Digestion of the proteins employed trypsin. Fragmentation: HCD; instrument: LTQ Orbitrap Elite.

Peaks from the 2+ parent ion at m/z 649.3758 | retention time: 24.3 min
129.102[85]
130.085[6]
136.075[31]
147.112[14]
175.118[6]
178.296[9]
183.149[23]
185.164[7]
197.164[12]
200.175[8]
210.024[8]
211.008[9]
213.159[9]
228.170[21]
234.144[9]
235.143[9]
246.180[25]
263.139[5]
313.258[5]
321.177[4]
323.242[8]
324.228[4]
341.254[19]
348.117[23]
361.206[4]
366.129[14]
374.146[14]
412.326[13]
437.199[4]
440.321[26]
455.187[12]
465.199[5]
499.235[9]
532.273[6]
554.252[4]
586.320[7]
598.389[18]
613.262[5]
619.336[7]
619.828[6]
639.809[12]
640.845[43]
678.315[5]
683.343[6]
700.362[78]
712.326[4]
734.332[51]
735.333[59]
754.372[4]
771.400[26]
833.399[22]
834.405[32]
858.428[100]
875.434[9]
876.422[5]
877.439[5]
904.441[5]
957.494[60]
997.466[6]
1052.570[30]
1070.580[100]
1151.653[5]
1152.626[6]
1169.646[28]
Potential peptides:
1. KVLVSAPAGNDVK (confident)
Monoisotopic mass: 1296.7402 Da
Precursor mass error: -2.4 ppm
Explained intensity: 60%
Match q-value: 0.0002
Peaks accounted for:
y11: 1070.58
y9: 858.43
y1-H2O: 129.10
y7: 700.36
y10: 957.49
b11: 1052.57
y12: 1169.65
y8: 771.40
b4: 440.32
y2: 246.18
b2: 228.17
b3: 341.25
b6: 598.39
y1: 147.11
a4: 412.33
int(PAGND): 455.19
int(VL): 213.16
a2: 200.18
b3-H2O: 323.24
int(VL-CO): 185.16
y12-NH3: 1152.63
y5: 532.27
y1-NH3: 130.09
a3: 313.26
int(PAGNDV): 554.25
b3-NH3: 324.23
y8-NH3: 754.37
y3: 361.21